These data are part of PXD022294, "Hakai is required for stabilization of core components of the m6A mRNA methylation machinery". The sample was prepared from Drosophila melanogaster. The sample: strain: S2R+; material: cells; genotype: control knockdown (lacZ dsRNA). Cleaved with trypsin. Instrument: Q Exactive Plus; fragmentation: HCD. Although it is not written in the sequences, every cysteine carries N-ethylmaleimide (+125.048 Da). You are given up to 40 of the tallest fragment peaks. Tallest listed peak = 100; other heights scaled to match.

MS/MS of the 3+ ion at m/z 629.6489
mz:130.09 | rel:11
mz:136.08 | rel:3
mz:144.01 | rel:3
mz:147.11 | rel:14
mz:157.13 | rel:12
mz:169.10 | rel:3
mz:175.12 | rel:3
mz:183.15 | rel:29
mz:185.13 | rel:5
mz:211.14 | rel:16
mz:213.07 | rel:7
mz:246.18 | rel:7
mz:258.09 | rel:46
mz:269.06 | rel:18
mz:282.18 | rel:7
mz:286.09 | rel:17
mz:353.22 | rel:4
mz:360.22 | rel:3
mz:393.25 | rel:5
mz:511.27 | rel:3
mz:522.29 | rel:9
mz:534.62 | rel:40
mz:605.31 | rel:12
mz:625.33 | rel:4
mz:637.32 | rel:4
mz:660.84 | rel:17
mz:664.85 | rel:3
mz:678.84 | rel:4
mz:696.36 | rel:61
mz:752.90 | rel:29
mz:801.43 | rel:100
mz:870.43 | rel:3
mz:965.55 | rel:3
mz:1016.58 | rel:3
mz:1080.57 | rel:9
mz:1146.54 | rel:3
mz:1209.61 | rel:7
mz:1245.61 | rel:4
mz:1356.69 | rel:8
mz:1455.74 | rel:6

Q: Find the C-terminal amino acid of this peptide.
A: Lysine, written K.

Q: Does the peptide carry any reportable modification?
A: No.

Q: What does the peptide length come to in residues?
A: 16 residues.

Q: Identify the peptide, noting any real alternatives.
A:
* GCPLAAVERLDDEFVK [0.99]

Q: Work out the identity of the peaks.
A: {"y(1)-NH3": 130.09, "y(1)": 147.11, "internal-LA-CO": 157.13, "internal-PL-CO": 183.15, "internal-LA": 185.13, "internal-PL": 211.14, "y(2)": 246.18, "a(2)": 258.09, "internal-PLA": 282.18, "b(2)": 286.09, "internal-PLAA": 353.22, "y(3)": 393.25, "y(8)^2": 511.27, "y(4)": 522.29, "y(14)^3": 534.62, "y(10)^2": 625.33, "y(5)": 637.32, "y(11)^2": 660.84, "y(12)^2": 696.36, "y(13)^2": 752.90, "y(14)^2": 801.43}